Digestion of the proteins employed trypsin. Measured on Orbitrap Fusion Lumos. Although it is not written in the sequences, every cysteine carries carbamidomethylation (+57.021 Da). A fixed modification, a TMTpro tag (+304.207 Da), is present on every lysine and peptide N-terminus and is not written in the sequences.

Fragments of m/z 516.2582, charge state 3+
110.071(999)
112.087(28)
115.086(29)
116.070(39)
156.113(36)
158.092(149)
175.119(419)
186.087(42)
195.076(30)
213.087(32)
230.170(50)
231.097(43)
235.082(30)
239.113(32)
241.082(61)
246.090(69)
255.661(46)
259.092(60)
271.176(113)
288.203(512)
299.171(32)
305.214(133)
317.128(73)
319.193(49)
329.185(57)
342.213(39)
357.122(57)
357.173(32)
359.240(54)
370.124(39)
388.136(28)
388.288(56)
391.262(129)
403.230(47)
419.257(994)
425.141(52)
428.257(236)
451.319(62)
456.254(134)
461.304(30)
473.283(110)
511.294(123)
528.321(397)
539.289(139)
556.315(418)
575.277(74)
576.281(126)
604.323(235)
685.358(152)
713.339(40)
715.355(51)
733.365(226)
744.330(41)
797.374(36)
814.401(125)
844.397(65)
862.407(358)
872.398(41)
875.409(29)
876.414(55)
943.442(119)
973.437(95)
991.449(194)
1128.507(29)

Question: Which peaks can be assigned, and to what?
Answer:
- 175.119: y1
- 288.203: y2
- 359.240: y3
- 473.283: y4
- 604.323: y5
- 733.365: y6
- 862.407: y7
- 991.449: y8
- 1128.507: y9
- 419.257: b1
- 556.315: b2
- 685.358: b3
- 814.401: b4
- 943.442: b5
- 158.092: y1-NH3
- 271.176: y2-NH3
- 342.213: y3-NH3
- 456.254: y4-NH3
- 715.355: y6-H2O
- 844.397: y7-H2O
- 973.437: y8-H2O
- 539.289: b2-NH3
- 797.374: b4-NH3
- 391.262: a1
- 528.321: a2
- 186.087: internal NA
- 231.097: internal EE-CO
- 241.082: internal EE-H2O
- 246.090: internal MN
- 259.092: internal EE
- 299.171: internal NAL
- 317.128: internal MNA
- 370.124: internal EEE-H2O
- 388.136: internal EEE
- 110.071: H immonium
- 112.087: R-NH3 immonium
- 305.214: intact tag

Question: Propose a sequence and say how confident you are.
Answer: NHEEEMNALR
Confidence in the match: high

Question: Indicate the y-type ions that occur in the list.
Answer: y1, y2, y3, y4, y5, y6, y7, y8 and y9.

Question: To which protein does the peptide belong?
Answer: Keratin, type I cytoskeletal 17 (Krt17, Q9QWL7), residues 221 to 230 (shared; other genes: 3).

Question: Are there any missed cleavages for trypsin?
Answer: Zero.